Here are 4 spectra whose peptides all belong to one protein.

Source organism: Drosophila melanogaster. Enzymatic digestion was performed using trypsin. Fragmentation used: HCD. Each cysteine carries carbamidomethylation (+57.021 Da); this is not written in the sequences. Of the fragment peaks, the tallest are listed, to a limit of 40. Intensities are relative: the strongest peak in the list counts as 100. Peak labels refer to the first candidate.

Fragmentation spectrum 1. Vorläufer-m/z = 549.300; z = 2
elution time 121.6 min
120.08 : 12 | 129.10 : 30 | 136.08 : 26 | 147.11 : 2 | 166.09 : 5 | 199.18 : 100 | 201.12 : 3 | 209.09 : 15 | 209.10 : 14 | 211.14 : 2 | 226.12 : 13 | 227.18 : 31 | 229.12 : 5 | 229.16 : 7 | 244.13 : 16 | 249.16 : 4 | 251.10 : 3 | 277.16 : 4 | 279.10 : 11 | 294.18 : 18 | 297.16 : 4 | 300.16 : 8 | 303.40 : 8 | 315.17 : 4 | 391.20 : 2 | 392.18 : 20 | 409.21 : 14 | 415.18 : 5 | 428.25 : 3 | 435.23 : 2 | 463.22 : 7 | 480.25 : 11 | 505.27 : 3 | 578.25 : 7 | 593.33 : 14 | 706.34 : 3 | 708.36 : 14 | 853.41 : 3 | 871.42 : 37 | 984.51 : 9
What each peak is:
- 120.08: imm(F)
- 136.08: imm(Y)
- 166.09: y1+
- 199.18: a2+
- 201.12: int(DL-CO)
- 227.18: b2+
- 229.12: int(DL)
- 244.13: int(DK)
- 251.10: int(YD-CO)
- 277.16: y2-NH3+
- 279.10: int(YD)
- 294.18: y2+
- 300.16: int(DLA)
- 315.17: int(ADK)
- 391.20: y3-H2O+
- 392.18: y3-NH3+
- 409.21: y3+
- 415.18: int(DLAD)
- 428.25: int(LADK)
- 463.22: y4-NH3+
- 480.25: y4+
- 505.27: b4+
- 593.33: y5+
- 708.36: y6+
- 853.41: y7-H2O+
- 871.42: y7+
- 984.51: y8+
Sequences that fit:
1. LLYDLADKF (high)

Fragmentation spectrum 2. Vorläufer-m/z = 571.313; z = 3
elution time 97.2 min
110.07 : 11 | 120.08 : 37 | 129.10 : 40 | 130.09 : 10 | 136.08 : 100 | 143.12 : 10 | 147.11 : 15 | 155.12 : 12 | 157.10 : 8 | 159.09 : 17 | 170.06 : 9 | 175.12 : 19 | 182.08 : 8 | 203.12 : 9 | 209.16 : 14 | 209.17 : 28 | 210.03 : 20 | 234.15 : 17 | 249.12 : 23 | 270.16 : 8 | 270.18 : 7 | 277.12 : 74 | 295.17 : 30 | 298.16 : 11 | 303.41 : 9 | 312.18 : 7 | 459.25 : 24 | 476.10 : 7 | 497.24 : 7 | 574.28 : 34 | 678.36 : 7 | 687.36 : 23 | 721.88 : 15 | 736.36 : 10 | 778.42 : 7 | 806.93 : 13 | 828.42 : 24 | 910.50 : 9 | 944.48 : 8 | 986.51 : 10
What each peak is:
- 110.07: imm(H)
- 129.10: a2+
- 130.09: y1-NH3+
- 147.11: y1+
- 157.10: b2+
- 234.15: y2+
- 270.18: b3+
- 678.36: y13++
- 721.88: y14++
- 736.36: y7+
- 778.42: y15++
- 806.93: y16++
- 986.51: y9+
Sequences that fit:
1. VGISGAIQHLAGMKDSK (high)

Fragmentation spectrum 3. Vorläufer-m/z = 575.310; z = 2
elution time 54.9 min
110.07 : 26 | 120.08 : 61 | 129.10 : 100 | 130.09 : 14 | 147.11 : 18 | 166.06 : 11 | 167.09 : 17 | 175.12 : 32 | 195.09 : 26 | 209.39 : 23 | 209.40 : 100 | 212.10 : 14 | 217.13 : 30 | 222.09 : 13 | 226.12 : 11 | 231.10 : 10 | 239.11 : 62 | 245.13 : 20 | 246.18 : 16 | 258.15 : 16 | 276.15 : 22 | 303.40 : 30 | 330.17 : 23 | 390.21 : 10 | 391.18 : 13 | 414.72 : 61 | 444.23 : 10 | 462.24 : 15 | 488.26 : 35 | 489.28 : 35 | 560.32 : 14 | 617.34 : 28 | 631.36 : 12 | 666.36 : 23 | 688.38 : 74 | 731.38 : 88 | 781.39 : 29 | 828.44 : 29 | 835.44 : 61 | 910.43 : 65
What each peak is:
- 120.08: imm(F)
- 175.12: y1+
- 390.21: y4+
- 444.23: b4-H2O+
- 462.24: b4+
- 488.26: b11++
- 489.28: y5+
- 560.32: y6+
- 631.36: y7+
- 688.38: y8+
- 835.44: y9+
Sequences that fit:
1. ADKFGAAVGASR (high)

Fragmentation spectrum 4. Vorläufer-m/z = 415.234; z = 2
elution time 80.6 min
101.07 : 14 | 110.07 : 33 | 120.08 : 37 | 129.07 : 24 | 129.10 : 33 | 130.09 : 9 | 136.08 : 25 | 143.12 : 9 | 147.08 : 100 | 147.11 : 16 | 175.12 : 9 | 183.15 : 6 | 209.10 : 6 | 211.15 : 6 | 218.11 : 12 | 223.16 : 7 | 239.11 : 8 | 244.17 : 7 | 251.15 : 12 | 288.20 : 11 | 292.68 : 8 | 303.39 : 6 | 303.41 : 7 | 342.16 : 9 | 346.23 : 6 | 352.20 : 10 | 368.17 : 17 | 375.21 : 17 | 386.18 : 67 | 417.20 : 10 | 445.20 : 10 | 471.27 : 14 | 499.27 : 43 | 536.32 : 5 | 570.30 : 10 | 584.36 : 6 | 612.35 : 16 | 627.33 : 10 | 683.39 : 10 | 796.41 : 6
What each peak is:
- 110.07: imm(H)
- 120.08: imm(F)
- 129.07: y2-H2O+
- 147.08: y2+
- 218.11: y3+
- 223.16: int(HI-CO)
- 239.11: int(TH)
- 251.15: int(HI)
- 352.20: int(THI)
- 368.17: b3-H2O+
- 386.18: b3+
- 471.27: a4+
- 499.27: b4+
- 584.36: a5+
- 612.35: b5+
- 683.39: b6+
Sequences that fit:
1. FTHILAGA (fairly high)

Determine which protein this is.
LD07532p (wal, Q7KLW5).

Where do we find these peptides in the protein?
FTHILAGA (114-121), LLYDLADKF (243-251), ADKFGAAVGASR (248-259), VGISGAIQHLAGMKDSK (288-304).

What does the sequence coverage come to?
Covered: 42 of 340 residues = 12%.